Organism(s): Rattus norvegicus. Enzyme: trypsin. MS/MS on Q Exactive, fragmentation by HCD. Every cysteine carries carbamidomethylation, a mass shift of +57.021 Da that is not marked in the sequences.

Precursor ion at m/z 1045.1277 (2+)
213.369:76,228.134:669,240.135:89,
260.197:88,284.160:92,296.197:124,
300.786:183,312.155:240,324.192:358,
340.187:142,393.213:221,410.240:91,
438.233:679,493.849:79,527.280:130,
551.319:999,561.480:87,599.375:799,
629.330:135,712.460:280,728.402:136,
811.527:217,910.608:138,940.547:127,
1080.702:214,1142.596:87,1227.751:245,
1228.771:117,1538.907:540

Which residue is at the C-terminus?
Residue: lysine (K).

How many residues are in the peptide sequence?
Number of residues: 19.

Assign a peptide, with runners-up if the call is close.
[Gln->pyro-Glu]-QVLNLPDVFGLVVLPLELK
Confidence in the match: 90%
Next best: -

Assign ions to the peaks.
228.134: int(LN)
260.197: y2
296.197: a3
312.155: int(PDV)
324.192: b3
340.187: int(PLE)
410.240: a4
438.233: b4
551.319: b5
599.375: y5
629.330: int(PDVFGL)
712.460: y6
811.527: y7
1080.702: y10
1538.907: y14